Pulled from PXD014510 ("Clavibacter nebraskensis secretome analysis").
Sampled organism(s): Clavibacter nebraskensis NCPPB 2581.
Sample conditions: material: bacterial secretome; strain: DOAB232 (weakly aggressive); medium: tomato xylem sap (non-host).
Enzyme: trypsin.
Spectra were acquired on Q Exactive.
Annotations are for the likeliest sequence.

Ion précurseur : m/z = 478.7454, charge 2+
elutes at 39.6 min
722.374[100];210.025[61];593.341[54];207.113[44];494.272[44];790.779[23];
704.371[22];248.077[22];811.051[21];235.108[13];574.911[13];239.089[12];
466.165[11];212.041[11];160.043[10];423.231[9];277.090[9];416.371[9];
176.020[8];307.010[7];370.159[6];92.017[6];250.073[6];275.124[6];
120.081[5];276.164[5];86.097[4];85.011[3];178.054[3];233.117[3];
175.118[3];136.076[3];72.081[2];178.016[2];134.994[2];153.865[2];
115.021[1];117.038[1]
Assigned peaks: y1 175.12 | y2 276.16 | y3 423.23 | y4 494.27 | y5 593.34 | y6 722.37 | b2 235.11 | y6-H2O 704.37 | a2 207.11 | imm(V) 72.08 | imm(F) 120.08
Match: SFEVAFTR (very strong)
Modified residues: none
Molecular formula: C44H65N11O13
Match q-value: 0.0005
From protein: Secreted serine protease, peptidase family S8A (sbtB, A0AAI8ZK50)
Location: 772-779
Species: Clavibacter nebraskensis
Observed mass: 955.476 Da
Residues whose order the peaks leave open: S1-F2